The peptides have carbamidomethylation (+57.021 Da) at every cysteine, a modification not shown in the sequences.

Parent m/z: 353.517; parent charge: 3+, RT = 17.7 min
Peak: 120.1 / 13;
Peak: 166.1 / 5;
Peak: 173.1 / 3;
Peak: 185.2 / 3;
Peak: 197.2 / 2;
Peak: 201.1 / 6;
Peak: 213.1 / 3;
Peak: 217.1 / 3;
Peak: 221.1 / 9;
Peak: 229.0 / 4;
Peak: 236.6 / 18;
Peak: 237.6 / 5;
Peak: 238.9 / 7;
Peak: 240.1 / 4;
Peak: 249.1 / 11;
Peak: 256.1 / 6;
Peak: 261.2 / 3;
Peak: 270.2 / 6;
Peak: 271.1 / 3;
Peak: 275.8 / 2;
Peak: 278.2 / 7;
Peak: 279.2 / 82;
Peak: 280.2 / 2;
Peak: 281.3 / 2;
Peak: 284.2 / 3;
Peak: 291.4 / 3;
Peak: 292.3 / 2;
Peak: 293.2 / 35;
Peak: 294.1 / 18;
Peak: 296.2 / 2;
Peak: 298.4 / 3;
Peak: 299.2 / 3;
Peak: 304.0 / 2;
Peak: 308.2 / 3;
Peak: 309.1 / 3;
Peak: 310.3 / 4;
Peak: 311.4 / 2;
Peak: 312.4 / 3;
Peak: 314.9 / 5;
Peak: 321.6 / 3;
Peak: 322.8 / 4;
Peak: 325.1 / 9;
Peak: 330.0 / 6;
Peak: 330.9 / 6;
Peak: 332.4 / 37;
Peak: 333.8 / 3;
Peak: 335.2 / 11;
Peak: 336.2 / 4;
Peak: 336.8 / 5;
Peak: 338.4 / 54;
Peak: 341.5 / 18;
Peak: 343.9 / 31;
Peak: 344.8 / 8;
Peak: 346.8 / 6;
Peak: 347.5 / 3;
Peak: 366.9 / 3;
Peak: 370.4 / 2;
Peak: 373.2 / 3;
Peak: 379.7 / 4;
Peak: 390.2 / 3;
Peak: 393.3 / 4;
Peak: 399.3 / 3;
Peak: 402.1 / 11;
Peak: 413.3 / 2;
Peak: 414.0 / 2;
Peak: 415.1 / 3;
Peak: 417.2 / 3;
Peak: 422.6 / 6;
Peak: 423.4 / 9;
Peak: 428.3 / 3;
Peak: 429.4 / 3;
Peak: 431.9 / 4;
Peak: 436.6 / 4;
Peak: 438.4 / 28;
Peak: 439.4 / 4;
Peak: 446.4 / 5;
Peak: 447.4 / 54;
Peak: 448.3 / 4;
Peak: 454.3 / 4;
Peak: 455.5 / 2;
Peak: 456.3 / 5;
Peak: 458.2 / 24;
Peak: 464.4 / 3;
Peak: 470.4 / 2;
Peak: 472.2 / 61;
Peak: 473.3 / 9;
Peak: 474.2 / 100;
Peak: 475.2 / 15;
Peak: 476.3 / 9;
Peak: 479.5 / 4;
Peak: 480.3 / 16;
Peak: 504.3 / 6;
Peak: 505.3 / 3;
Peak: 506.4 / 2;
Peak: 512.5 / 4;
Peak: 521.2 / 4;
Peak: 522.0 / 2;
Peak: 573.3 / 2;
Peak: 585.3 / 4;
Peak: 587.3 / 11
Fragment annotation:
- 166.1: y1
- 417.2: y3
- 474.2: y4
- 587.3: y5
- 402.1: y7^2
- 480.3: y8^2
- 256.1: b2
- 472.2: b4
- 236.6: b4^2
- 585.3: b5
- 293.2: b5^2
- 447.4: b8^2
- 438.4: b8-H2O^2
- 120.1: immonium F
- 473.3: b4 isotope
- 475.2: y4 isotope
Best hit: VRTDLGHNF [0.99]
Mods: none; Chemical formula: C46H71N15O14; Theoretical neutral mass: 1057.5305 Da; Intensity explained: 40%; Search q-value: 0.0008; Source protein: Cell wall-associated protease (wprA, P54423); Location: 476-484; Organism: Bacillus subtilis; Neutral mass: 1057.529 Da; Cleavage: one end was not made by the enzyme

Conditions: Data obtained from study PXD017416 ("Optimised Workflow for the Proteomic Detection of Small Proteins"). Taxon: Bacillus subtilis subsp. subtilis str. 168. Sample conditions: strain: 168 trp+; material: cells (intracellular proteins); extract: Lys-C digest; method: LTQ Orbitrap Elite, CID. Fragmentation technique: CID. Fragment tolerance: 0.5 m/z.